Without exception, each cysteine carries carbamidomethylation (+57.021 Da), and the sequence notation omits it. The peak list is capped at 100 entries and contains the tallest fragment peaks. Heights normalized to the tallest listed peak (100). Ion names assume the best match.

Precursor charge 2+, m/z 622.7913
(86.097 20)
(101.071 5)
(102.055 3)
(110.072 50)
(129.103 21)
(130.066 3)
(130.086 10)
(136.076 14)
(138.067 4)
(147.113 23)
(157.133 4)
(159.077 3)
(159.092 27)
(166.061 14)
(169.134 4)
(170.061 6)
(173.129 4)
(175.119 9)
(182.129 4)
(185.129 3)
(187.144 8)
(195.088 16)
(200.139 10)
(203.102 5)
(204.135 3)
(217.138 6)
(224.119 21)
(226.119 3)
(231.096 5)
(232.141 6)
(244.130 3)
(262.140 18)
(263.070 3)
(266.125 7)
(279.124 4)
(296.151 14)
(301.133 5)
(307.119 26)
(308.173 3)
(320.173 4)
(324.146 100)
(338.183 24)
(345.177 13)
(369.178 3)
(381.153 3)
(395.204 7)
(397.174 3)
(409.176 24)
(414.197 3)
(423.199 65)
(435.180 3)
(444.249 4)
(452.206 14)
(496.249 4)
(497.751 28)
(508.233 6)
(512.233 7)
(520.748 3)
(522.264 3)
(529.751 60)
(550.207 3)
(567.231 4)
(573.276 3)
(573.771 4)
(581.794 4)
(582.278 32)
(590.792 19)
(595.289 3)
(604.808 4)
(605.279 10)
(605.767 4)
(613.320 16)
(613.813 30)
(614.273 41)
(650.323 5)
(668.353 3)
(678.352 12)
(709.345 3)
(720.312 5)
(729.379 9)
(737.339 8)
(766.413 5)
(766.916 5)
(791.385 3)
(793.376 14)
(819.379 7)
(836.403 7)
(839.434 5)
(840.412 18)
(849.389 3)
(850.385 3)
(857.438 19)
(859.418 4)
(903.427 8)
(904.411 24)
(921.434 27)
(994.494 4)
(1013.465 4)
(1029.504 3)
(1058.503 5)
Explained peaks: y1 +K at 147.11, y2 +D at 262.14, y3 +M(ox) at 409.18, y6 +GLV at 678.35, y7 +D at 793.38, y8 +Q at 921.43, y9 +H at 1058.50, y9(2+) at 529.75, b2 +WH at 324.15, b3 +Q at 452.21, b4 +D at 567.23, b6 +GL at 737.34, b7 +V at 836.40, y1-H2O at 129.10, y1-NH3 at 130.09, y2-H2O at 244.13, y3-CH4SO at 345.18, y4-CH4SO at 444.25, y7-CH4SO at 729.38, y8-CH4SO at 857.44, y8-H2O at 903.43, y8-NH3 at 904.41, y9-CH4SO at 994.49, y9-CH4SO(2+) at 497.75, y9-H2O(2+) at 520.75, b3-NH3 at 435.18, b4-NH3 at 550.21, b6-NH3 at 720.31, b7-NH3 at 819.38, a2 at 296.15, a6 at 709.35, parent-CH4SO(2+) at 590.79, parent-NH3(2+) at 614.27, int. M(ox)D at 263.07, int. HQ at 266.13, int. HQD at 381.15, int. QDGL at 414.20, Imm-L/I at 86.10, Imm-Q at 101.07, Imm-H at 110.07, Imm-W at 159.09
Call: WHQDGLVM(ox)DK
Match probability: 99%
Modifications: oxidation on M8 | Calculated monoisotopic mass: 1243.5656 Da | Error: +2.0 ppm | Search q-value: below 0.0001 | Source protein: Aminopeptidase N (pepN, A0A6L9JHA6) | Residues: 739-748 | Observed mass: 1243.568 Da

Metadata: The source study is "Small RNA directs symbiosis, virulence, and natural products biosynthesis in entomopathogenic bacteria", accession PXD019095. Sample organism: Photorhabdus laumondii. Protease: trypsin. The instrument used was Q Exactive.